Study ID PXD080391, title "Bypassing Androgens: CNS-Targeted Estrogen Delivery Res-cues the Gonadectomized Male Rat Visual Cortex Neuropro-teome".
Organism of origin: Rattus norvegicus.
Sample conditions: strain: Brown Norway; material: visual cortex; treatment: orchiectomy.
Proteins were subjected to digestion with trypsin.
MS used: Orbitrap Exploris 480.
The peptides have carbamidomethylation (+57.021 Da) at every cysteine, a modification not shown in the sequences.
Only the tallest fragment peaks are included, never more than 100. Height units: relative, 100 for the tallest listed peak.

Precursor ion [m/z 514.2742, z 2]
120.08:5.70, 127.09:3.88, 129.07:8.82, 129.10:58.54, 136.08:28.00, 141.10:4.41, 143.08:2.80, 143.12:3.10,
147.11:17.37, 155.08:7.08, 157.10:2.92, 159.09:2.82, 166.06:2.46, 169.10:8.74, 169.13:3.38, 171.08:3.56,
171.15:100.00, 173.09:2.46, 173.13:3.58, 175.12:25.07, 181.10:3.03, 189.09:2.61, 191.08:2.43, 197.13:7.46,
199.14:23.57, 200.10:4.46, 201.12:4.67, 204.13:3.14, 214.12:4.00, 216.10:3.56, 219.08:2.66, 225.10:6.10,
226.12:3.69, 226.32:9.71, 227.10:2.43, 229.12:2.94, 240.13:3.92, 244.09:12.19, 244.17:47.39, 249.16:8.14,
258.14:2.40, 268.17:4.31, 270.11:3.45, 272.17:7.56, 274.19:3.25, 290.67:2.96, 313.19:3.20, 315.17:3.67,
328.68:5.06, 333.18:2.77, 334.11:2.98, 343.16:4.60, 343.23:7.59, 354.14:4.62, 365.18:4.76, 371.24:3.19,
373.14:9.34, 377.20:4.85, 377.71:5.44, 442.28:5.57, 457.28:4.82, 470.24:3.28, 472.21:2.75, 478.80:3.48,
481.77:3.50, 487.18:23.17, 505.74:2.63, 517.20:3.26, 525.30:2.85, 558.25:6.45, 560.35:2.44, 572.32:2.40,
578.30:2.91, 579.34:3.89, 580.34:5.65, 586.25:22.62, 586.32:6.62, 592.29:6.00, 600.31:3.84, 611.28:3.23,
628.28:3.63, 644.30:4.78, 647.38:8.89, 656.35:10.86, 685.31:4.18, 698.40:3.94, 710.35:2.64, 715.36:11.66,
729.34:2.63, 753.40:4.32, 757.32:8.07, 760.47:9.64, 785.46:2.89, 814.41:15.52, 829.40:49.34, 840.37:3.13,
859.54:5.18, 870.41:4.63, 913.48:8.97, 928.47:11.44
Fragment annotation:
147.11 → y1
244.17 → y2
343.23 → y3
457.28 → y4
586.32 → y5
715.36 → y6
829.40 → y7
928.47 → y8
199.14 → b2
313.19 → b3
685.31 → b6
129.10 → y1-H2O
171.15 → a2
343.16 → int. VNE
373.14 → int. NEE
472.21 → int. VNEE
487.18 → int. NEEN
Leading candidate: VVNEENVPK 0.99
Elemental formula: C44H74N12O16; Calculated mass: 1026.5346 Da; Error: -0.7 ppm; Intensity explained: 46%; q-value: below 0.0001; Taxon: Rattus norvegicus